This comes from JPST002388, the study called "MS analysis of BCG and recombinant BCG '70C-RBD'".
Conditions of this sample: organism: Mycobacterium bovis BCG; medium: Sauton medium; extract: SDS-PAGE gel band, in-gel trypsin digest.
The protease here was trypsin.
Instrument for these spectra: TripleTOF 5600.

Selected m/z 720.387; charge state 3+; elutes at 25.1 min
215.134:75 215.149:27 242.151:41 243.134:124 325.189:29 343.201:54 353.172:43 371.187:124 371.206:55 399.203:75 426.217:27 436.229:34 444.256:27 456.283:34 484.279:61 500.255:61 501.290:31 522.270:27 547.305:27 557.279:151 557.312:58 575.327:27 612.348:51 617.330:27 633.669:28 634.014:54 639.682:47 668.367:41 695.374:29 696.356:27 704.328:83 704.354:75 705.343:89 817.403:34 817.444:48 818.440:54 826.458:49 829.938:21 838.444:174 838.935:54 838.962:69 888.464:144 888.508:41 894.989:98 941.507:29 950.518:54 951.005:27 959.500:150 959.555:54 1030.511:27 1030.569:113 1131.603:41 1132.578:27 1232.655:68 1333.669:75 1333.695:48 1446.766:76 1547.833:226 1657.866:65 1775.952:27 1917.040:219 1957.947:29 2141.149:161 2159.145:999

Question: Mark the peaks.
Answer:
242.151  internal QL
243.134  b2
343.201  a3
371.187  b3
399.203  y3
436.229  y8-NH3++
456.283  a4
484.279  b4
500.255  y4
557.279  y5
639.682  y18+++
695.374  b6-H2O
696.356  b6-NH3
704.354  y6
817.444  y7
826.458  b7
829.938  y16-NH3++
838.444  y16++
888.464  y8
894.989  y17++
941.507  y9-H2O
950.518  y18-NH3++
959.500  y9
1131.603  y11
1232.655  y12
1333.695  y13
1446.766  y14
1547.833  y15
1657.866  y16-H2O
1917.040  y18
2159.145  p

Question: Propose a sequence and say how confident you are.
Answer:
1. LEQLQTLTTTAAALFGTSHR (prob. 99%)